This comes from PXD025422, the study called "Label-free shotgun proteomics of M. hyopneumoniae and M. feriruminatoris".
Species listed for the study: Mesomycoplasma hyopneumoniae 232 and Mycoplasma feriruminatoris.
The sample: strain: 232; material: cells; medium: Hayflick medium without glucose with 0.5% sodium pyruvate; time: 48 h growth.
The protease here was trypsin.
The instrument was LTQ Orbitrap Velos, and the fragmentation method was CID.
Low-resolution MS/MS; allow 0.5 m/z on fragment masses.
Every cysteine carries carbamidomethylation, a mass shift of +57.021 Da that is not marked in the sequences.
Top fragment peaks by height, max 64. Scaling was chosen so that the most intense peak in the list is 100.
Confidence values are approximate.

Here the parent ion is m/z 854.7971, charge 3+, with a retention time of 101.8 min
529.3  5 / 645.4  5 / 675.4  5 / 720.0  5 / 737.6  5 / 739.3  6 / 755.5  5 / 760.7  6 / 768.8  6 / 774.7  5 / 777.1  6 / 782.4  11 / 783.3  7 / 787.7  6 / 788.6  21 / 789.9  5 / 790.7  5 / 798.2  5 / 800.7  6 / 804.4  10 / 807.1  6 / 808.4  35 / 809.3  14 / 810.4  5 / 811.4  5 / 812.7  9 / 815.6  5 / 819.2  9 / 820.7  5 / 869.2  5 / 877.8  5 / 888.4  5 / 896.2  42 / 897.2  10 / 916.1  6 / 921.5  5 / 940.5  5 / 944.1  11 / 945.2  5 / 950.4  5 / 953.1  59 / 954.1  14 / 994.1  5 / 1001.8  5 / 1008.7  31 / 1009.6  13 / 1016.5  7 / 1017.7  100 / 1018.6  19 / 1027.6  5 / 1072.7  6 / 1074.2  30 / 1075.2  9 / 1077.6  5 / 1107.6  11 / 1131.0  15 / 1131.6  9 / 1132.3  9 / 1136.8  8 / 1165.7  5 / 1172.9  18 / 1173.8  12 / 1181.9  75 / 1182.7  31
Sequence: TVTNLENPSEEVLKSIYLLNTGK (0.99)
Calculated monoisotopic mass: 2561.3588 Da | Precursor mass error: +4.1 ppm | Bonds covered: 13 of 22 | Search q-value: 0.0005 | Source protein: Protein p102 (P102, Q601M0) | Species: Mesomycoplasma hyopneumoniae | Observed mass: 2561.369 Da
Marked peaks: b5 at 529.3, y6 at 645.4, y14²⁺ at 804.4, y7 at 808.4, y7+i at 809.3, b15-H2O²⁺ at 812.7, y16²⁺ at 896.2, y8 at 921.5, y17-H2O²⁺ at 944.1, y17²⁺ at 953.1, y9 at 1008.7, y9+i at 1009.6, y18²⁺ at 1017.7, b19²⁺ at 1072.7, y19²⁺ at 1074.2, y20²⁺ at 1131.0, y10 at 1136.8, y21²⁺ at 1181.9